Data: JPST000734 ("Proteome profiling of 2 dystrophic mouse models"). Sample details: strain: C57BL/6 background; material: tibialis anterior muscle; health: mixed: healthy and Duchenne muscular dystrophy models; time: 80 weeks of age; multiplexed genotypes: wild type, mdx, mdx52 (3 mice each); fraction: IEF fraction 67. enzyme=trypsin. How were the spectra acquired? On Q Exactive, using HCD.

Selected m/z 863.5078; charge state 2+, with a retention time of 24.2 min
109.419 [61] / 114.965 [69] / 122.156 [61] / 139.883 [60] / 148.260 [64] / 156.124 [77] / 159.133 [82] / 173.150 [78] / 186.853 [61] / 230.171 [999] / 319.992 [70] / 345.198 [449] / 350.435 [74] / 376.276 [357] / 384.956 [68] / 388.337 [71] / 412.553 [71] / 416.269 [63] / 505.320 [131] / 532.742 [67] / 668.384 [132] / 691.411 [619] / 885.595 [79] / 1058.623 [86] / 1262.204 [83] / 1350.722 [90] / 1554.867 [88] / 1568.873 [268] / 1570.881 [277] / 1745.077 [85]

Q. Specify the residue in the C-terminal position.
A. The residue is lysine (K).

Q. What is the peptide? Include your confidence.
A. {"[TMT6plex]-DVQK[TMT6plex]EYEK[TMT6plex]": "95%"}

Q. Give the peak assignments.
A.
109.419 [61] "unknown" / 114.965 [69] "unknown" / 122.156 [61] "unknown" / 139.883 [60] "unknown" / 148.260 [64] "unknown" / 156.124 [77] "unknown" / 159.133 [82] "unknown" / 173.150 [78] "unknown" / 186.853 [61] "unknown" / 230.171 [999] "tag ion" / 319.992 [70] "unknown" / 345.198 [449] "b(1)" / 350.435 [74] "unknown" / 376.276 [357] "y(1)" / 384.956 [68] "unknown" / 388.337 [71] "unknown" / 412.553 [71] "unknown" / 416.269 [63] "a(2)" / 505.320 [131] "y(2)" / 532.742 [67] "unknown" / 668.384 [132] "y(3)" / 691.411 [619] "y(7)(2+)" / 885.595 [79] "unknown" / 1058.623 [86] "b(5)" / 1262.204 [83] "unknown" / 1350.722 [90] "b(7)" / 1554.867 [88] "unknown" / 1568.873 [268] "unknown" / 1570.881 [277] "unknown" / 1745.077 [85] "unknown"